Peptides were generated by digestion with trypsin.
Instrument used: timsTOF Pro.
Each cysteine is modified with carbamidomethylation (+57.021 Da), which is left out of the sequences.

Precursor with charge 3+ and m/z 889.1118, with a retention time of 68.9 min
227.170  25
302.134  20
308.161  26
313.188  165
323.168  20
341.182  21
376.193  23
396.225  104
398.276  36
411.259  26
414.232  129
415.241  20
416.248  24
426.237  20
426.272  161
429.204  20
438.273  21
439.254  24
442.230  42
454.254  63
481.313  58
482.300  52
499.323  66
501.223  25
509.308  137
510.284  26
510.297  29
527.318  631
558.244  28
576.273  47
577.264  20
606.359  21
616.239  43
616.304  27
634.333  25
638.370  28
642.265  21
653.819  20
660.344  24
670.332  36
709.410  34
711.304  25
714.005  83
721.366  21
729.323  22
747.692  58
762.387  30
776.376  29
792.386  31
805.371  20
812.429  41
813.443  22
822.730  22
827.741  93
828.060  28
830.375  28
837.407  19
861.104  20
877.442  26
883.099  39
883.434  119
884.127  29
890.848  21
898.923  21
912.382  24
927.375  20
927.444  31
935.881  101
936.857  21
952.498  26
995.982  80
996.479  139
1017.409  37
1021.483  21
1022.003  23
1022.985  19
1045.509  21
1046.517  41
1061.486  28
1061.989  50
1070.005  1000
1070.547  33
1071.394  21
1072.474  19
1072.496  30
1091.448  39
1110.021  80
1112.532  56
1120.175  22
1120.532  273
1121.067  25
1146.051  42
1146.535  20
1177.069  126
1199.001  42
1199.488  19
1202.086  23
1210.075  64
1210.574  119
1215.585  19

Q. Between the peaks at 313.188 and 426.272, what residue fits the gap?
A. With a residue mass of 113.084, leucine or isoleucine (L/I) matches the gap of 113.084.

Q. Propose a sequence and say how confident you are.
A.
  LAQLTPGMSGADLANICNEAALHAAR [99%]

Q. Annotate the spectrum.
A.
  313.188 b3+
  398.276 a4+
  414.232 internal AQLT
  426.272 b4+
  454.254 y4+
  499.323 a5+
  509.308 b5-H2O+
  510.297 b5-NH3+
  527.318 b5+
  606.359 b6-H2O+
  638.370 y6+
  670.332 y12++
  709.410 y7+
  762.387 y14++
  812.429 b8+
  827.741 y24+++
  883.099 precursor-H2O+++
  883.434 precursor-NH3+++
  927.444 y18++
  952.498 y9+
  1021.483 y20++
  1061.486 y21-NH3++
  1061.989 y21-NH3++ iso1
  1070.005 y21++
  1112.532 y10+
  1120.532 y22++
  1177.069 y23++
  1202.086 b24-NH3++
  1210.574 b24++